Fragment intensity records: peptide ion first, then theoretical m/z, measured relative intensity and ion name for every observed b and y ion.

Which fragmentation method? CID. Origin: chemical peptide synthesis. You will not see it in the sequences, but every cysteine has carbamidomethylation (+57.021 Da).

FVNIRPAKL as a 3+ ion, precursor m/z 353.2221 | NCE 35
132.102 10 y1
247.144 120 b2
292.698 10 y5^2
315.690 70 b5^2
406.261 999 y7^2
428.287 40 y4
455.795 200 y8^2
463.782 60 b8^2

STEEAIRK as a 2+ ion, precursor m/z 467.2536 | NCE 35
147.113 85 y1
189.087 266 b2
244.171 32 y4^2
303.214 340 y2
308.692 32 y5^2
318.130 64 b3
373.214 542 y6^2
394.201 74 b7^2
416.298 404 y3
423.738 574 y7^2
487.335 786 y4
518.209 106 b5
616.378 999 y5
631.293 32 b6
745.420 946 y6
787.394 330 b7
846.468 11 y7

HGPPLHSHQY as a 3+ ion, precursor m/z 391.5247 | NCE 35
146.574 10 b3^2
182.081 210 y1
195.088 300 b2
292.140 569 b3
310.140 290 y2
320.172 460 b6^2
336.148 639 y5^2
363.688 50 b7^2
432.217 949 b8^2
441.217 90 y7^2
447.199 40 y3
489.743 280 y8^2
496.246 999 b9^2
502.277 539 b5
518.254 270 y9^2
534.231 400 y4
639.336 70 b6
671.290 180 y5
726.368 70 b7
863.427 20 b8
881.426 20 y7

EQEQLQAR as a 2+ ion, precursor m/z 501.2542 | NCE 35
175.119 140 y1
246.156 679 y2
258.108 290 b2
372.704 120 y6^2
374.215 999 y3
387.151 20 b3
436.733 10 y7^2
487.299 689 y4
615.357 270 y5
628.294 40 b5
744.400 260 y6
756.352 30 b6
827.389 20 b7

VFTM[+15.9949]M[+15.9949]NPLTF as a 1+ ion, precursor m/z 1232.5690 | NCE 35
477.271 73 y4
495.227 15 b4
591.314 73 y5
642.263 88 b5
738.349 279 y6
756.305 573 b6
853.358 44 b7
885.384 176 y7
966.442 646 b8
986.432 455 y8
1067.490 999 b9
1133.501 73 y9

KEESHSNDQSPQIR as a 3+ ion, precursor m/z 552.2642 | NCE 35
175.119 52 y1
257.161 143 y4^2
258.145 13 b2
288.203 39 y2
300.677 39 y5^2
306.143 65 b5^2
349.659 78 b6^2
387.187 39 b3
406.680 130 b7^2
416.262 65 y3
464.194 467 b8^2
474.219 39 b4
479.241 13 y8^2
513.314 921 y4
522.757 91 y9^2
528.223 350 b9^2
571.739 363 b10^2
591.286 52 y10^2
600.346 636 y5
611.278 182 b5
634.803 182 y11^2
684.295 78 b12^2
698.310 52 b6
699.324 285 y12^2
728.405 467 y6
740.837 91 b13^2
763.845 999 y13^2
812.353 26 b7
843.432 169 y7
927.380 52 b8
957.475 91 y8
1044.507 65 y9
1055.439 13 b9
1142.471 26 b10

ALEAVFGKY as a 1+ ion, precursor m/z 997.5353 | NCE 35
310.176 110 y2
314.171 150 b3
367.198 140 y3
385.208 390 b4
484.277 689 b5
514.266 999 y4
613.334 390 y5
631.345 949 b6
684.372 679 y6
688.366 779 b7
813.414 340 y7
816.461 739 b8
926.498 100 y8

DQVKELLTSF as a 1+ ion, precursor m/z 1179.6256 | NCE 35
343.161 50 b3
467.250 30 y4
471.256 60 b4
580.334 10 y5
600.299 380 b5
709.377 40 y6
713.383 490 b6
826.467 999 b7
837.472 240 y7
927.515 759 b8
936.540 100 y8
1014.547 929 b9
1064.599 240 y9

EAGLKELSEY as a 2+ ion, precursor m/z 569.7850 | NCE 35
182.081 937 y1
201.087 62 b2
258.108 42 b3
311.124 291 y2
371.193 187 b4
398.156 749 y3
441.234 62 y7^2
469.745 333 y8^2
479.248 395 b9^2
499.287 62 b5
505.264 21 y9^2
511.240 125 y4
628.330 83 b6
640.282 229 y5
741.414 395 b7
768.377 791 y6
828.446 270 b8
881.461 42 y7
938.483 291 y8
957.489 999 b9

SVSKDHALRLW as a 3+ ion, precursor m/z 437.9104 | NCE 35
187.108 60 b2
205.097 100 y1
318.181 20 y2
327.664 20 b6^2
363.182 20 b7^2
398.235 20 y6^2
474.282 20 y3
497.775 60 b9^2
519.796 30 y8^2
554.317 999 b10^2
563.312 889 y9^2
587.366 50 y4
654.321 10 b6
658.404 40 y5

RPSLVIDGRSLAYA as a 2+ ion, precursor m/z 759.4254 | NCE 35
253.118 10 y2
254.161 30 b2
497.793 40 b9^2
524.271 30 y5
532.790 20 y10^2
541.309 60 b10^2
553.346 20 b5
589.332 30 y11^2
597.851 50 b11^2
633.370 60 b12^2
666.430 90 b6
680.373 30 y6
714.902 470 b13^2
737.394 999 y7
781.457 829 b7
838.478 20 b8
852.421 30 y8
965.505 30 y9
1064.573 40 y10
1177.658 30 y11
1264.690 70 y12
1265.732 30 b12
1361.742 90 y13

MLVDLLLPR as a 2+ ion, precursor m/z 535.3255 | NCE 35
175.119 60 y1
245.132 310 b2
272.172 739 y2
344.200 170 b3
363.729 20 y6^2
385.256 989 y3
413.263 80 y7^2
459.227 130 b4
469.805 70 y8^2
498.340 579 y4
572.311 340 b5
611.424 190 y5
685.395 709 b6
726.451 599 y6
798.479 749 b7
825.519 999 y7
895.532 40 b8
938.603 70 y8

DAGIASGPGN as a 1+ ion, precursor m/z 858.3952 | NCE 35
287.135 230 y3
344.156 420 y4
357.177 50 b4
428.214 140 b5
431.188 999 y5
502.226 999 y6
515.246 430 b6
572.267 979 b7
615.310 120 y7
669.320 50 b8
672.331 370 y8
726.342 330 b9
743.368 60 y9

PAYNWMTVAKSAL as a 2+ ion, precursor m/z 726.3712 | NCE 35
290.171 20 y3
294.689 10 y6^2
332.160 60 b3
345.213 20 y7^2
418.266 160 y4
446.203 90 b4
489.303 240 y5
503.773 30 y9^2
560.795 40 y10^2
581.789 70 b10^2
588.372 150 y6
625.305 340 b11^2
632.283 190 b5
642.326 180 y11^2
660.824 999 b12^2
677.845 90 y12^2
689.419 370 y7
763.323 150 b6
820.460 290 y8
864.371 110 b7
963.439 180 b8
1006.539 180 y9
1034.476 270 b9
1120.582 140 y10
1162.571 130 b10
1249.603 30 b11
1283.645 150 y11
1320.641 20 b12
1354.682 40 y12